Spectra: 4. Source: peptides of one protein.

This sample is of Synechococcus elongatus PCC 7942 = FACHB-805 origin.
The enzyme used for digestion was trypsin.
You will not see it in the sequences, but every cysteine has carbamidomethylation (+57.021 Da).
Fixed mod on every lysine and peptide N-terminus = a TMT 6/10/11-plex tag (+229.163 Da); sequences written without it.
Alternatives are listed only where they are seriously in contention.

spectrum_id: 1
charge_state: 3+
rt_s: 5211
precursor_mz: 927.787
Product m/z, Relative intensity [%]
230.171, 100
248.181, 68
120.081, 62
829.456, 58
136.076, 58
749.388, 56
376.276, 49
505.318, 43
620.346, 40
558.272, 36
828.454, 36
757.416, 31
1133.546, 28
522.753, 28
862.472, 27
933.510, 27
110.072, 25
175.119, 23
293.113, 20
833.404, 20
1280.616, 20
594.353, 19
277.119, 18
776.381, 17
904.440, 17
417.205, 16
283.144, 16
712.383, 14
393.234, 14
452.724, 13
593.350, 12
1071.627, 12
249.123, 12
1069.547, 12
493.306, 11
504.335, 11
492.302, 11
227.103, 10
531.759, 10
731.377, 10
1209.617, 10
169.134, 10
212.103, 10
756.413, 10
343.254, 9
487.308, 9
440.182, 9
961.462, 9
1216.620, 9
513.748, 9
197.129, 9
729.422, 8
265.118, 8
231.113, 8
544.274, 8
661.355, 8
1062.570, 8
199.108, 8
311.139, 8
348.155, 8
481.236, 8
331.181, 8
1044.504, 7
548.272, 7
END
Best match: GM[Oxidation]NLDGAGTAFYEFEAIEDEK (99%)
Fragment ions: 230.171: whole tag | 120.081: immonium F | 136.076: immonium Y | 749.388: y4 | 376.276: y1 | 505.318: y2 | 620.346: y3 | 1133.546: b10 | 862.472: y5 | 933.510: y6 | 293.113: internal YE | 833.404: b6 | 1280.616: b11 | 277.119: internal EF | 776.381: b5 | 904.440: b7 | 283.144: internal FY-CO | 712.383: b5-CH4SO | 249.123: internal EF-CO | 1069.547: b10-CH4SO | 731.377: y4-H2O | 1209.617: y8 | 487.308: y2-H2O | 440.182: internal FYE | 961.462: b8 | 1216.620: b11-CH4SO | 265.118: internal YE-CO | 661.355: b4 | 311.139: internal FY | 348.155: internal FEA | 1044.504: b9-H2O | 548.272: b3

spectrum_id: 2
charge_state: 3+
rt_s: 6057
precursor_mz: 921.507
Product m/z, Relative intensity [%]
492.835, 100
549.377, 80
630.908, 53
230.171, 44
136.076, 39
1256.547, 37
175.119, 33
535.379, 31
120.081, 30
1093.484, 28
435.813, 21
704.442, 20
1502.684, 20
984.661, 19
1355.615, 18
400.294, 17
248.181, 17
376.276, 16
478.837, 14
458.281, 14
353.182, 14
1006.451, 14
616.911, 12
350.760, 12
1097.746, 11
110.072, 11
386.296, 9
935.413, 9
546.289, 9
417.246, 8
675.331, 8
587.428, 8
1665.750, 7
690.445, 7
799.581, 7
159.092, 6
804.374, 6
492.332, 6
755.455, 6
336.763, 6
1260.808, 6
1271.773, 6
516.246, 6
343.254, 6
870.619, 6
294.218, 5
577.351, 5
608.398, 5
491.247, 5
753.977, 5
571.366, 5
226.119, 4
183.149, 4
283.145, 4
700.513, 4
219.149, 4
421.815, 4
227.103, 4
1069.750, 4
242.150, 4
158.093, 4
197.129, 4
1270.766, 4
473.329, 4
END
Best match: KLVANLYFVYSAMEEELER (90%)
Fragment ions: 492.835: b5++ | 549.377: b6++ | 630.908: b7++ | 230.171: whole tag | 136.076: immonium Y | 1256.547: y10 | 175.119: y1 | 120.081: immonium F | 1093.484: y9 | 435.813: b4++ | 704.442: b8++ | 1502.684: y12 | 984.661: b5 | 1355.615: y11 | 400.294: b3++ | 1006.451: y8 | 350.760: b2++ | 1097.746: b6 | 935.413: y7 | 546.289: y4 | 417.246: y3 | 675.331: y5 | 587.428: b1 | 1665.750: y13 | 799.581: b3 | 804.374: y6 | 1260.808: b7 | 870.619: b4 | 294.218: b1++ | 753.977: b9++ | 700.513: b2 | 1069.750: a6 | 158.093: y1-NH3

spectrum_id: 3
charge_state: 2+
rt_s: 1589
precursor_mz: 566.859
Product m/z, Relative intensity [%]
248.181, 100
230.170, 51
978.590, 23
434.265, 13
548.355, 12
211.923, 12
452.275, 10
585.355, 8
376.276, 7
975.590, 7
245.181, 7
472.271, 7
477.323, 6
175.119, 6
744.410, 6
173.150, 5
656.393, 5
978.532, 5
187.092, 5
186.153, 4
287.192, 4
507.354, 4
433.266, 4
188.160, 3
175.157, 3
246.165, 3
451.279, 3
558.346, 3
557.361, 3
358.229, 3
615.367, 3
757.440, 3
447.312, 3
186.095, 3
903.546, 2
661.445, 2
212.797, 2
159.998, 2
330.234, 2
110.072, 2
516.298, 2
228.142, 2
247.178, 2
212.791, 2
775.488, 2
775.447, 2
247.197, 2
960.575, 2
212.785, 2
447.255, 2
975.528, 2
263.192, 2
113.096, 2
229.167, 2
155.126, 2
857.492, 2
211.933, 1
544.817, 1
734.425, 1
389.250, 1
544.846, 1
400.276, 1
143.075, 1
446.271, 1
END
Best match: GANLATK (99%)
Fragment ions: 230.170: whole tag | 548.355: y3 | 585.355: b4 | 376.276: y1 | 472.271: b3 | 477.323: y2 | 656.393: b5 | 287.192: b1 | 558.346: parent-NH3++ | 557.361: a4 | 358.229: b2 | 757.440: b6 | 661.445: y4 | 330.234: a2 | 775.488: y5

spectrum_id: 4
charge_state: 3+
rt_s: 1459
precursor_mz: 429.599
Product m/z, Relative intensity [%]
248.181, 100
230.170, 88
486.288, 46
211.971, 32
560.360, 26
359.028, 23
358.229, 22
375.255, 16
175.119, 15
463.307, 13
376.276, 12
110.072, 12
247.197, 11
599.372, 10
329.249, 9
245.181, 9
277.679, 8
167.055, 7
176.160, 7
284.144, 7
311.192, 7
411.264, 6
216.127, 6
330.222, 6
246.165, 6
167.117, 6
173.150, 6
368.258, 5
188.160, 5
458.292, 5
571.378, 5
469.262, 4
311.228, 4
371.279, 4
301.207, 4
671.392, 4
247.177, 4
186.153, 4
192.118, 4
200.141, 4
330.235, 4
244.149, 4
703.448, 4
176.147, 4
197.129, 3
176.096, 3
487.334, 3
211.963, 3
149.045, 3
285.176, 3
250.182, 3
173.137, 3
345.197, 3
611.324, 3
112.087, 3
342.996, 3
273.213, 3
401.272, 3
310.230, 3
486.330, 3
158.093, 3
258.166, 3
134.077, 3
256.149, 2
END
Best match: QQIQPSK (99%)
Fragment ions: 230.170: whole tag | 486.288: b2 | 560.360: y3 | 358.229: b1 | 463.307: y2 | 376.276: y1 | 599.372: b3 | 458.292: a2 | 571.378: a3 | 469.262: b2-NH3 | 671.392: y4-NH3 | 330.235: a1

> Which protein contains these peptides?
heme oxygenase (biliverdin-producing) (Synpcc7942_1858, Q9Z3G6).

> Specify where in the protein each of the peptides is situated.
GANLATK (2-8), KLVANLYFVYSAMEEELER (41-59), QQIQPSK (94-100), GMNLDGAGTAFYEFEAIEDEK (145-165).

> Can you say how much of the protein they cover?
They cover 54 of 238 residues (23%).